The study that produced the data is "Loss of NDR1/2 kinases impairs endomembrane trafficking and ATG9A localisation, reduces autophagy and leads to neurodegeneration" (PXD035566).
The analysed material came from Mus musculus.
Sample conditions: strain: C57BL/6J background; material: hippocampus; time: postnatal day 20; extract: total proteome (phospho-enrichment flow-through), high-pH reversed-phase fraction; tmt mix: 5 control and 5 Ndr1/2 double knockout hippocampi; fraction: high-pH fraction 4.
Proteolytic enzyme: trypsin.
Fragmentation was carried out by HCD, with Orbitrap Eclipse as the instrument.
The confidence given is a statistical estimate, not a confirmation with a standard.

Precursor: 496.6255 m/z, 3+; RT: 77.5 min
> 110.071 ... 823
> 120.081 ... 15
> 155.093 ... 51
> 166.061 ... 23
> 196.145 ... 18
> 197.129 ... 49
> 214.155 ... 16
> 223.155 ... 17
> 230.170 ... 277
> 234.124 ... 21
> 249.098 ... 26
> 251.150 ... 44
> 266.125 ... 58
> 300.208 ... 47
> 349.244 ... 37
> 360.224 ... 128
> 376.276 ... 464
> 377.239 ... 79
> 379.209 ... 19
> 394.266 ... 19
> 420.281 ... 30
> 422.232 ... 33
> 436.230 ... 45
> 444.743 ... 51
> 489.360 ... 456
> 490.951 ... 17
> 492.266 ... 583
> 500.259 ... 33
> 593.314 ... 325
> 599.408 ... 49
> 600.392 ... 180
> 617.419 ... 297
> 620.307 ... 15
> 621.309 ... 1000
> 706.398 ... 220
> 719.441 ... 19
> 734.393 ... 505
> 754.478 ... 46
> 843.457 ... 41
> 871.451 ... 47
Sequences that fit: {"[+229.1629]-FDELHQLK[+229.1629]": "99%"}
PTMs: a TMT 6/10/11-plex tag on the N-terminus and a TMT 6/10/11-plex tag on K8; Elemental formula: C63[13C]8H112N14[15N]2O18; Precursor error: -0.2 ppm; Neutral mass: 1486.855 Da; Residues whose order the peaks leave open: none
Labelled peaks: 376.28 = y1, 489.36 = y2, 617.42 = y3, 754.48 = y4, 377.24 = b1, 492.27 = b2, 621.31 = b3, 734.39 = b4, 871.45 = b5, 436.23 = b5 2+, 500.26 = b6 2+, 599.41 = y3-H2O, 600.39 = y3-NH3, 349.24 = a1, 593.31 = a3, 706.40 = a4, 843.46 = a5, 490.95 = precursor-NH3 3+, 223.16 = int(LH-CO), 251.15 = int(LH), 266.13 = int(HQ), 379.21 = int(LHQ), 110.07 = imm H, 120.08 = imm F, 230.17 = intact tag